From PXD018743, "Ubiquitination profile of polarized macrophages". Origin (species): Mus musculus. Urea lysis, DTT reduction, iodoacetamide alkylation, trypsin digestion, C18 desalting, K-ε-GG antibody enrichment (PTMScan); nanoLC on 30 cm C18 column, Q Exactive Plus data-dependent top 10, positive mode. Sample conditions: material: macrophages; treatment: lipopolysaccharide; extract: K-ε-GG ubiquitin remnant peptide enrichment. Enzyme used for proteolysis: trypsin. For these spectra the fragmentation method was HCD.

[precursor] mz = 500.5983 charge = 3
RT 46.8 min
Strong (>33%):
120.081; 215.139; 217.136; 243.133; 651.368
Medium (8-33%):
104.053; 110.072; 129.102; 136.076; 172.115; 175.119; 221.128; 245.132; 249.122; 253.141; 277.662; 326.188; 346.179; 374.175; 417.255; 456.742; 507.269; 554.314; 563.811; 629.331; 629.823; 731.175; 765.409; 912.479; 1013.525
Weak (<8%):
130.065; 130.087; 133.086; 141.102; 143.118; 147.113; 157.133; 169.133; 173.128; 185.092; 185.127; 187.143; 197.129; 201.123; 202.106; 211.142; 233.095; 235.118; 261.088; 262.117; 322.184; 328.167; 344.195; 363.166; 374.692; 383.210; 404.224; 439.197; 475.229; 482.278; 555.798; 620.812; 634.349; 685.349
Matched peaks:
ion	m/z
y1+ +R	175.119
y2+ +K[GG]	417.255
y3+ +H	554.314
y3++	277.662
y4+ +P	651.368
y4++	326.188
y5+ +N	765.409
y5++	383.210
y6+ +F	912.479
y6++	456.742
y7+ +T	1013.525
y7++	507.269
y8++ +L	563.811
y9++ +M	629.331
b2+ +LE	243.133
b3+ +M	374.175
y4-NH3+	634.349
y5-NH3++	374.692
y9-NH3++	620.812
a2+	215.139
a3+	346.179
int ML-CO	217.136
int TF-CO	221.128
int EM-CO	233.095
int PH	235.118
int ML	245.132
int TF	249.122
int EM	261.088
int FN	262.117
int TFN	363.166
Imm-M	104.053
Imm-H	110.072
Imm-F	120.081
Match: LEMLTFNPHK[GG]R (confidence 0.99)
Modifications: a diglycine remnant of ubiquitin on K10
Formula: C66H106N20O18S
Theoretical neutral mass: 1498.7715 Da
Error: +1.1 ppm
Backbone bonds with an ion: 9 of 10
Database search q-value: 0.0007
Protein match: Cyclin-dependent kinase 4 (Cdk4, P30285)
Protein positions: 273-283
Taxon: Mus musculus
Precursor neutral mass: 1498.773 Da
Termini: one end was not made by the enzyme
Order not fixed by the main ion series: L1-E2